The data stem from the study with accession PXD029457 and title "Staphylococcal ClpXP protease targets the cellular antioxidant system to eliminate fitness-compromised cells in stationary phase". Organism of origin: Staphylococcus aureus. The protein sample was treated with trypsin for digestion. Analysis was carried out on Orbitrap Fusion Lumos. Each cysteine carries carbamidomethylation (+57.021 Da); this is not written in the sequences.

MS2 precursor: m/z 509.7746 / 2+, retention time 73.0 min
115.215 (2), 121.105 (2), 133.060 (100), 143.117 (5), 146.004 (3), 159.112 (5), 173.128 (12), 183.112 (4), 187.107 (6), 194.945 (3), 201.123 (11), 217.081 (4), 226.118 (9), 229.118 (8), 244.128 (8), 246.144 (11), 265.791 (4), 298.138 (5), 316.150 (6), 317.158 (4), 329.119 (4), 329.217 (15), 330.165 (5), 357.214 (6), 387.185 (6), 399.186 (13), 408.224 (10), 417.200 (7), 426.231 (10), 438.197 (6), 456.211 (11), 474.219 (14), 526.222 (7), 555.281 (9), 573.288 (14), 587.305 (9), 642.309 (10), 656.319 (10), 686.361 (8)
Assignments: [(133.060, "y1+"), (159.112, "a2+"), (173.128, "int(LS-CO)"), (183.112, "int(LS-H2O)"), (187.107, "b2+"), (201.123, "int(LS)"), (217.081, "int(TD)"), (226.118, "b3-H2O+"), (229.118, "y2-NH3+"), (244.128, "b3+"), (246.144, "y2+"), (316.150, "y3-NH3+"), (329.217, "a4+"), (330.165, "int(ITD)"), (357.214, "b4+"), (387.185, "int(GITD)"), (417.200, "int(TDLS)"), (555.281, "b6-H2O+"), (573.288, "b6+"), (686.361, "b7+")]
Possible sequences:
* VSGITDLSIN, probability 0.99
Molecular formula: C43H75N11O17
Backbone bonds with an ion: 7 of 9
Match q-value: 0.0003
Source protein: Adenylosuccinate synthetase (purA, P65884)
Taxon: Staphylococcus aureus
Peptide ends: one end was not made by the enzyme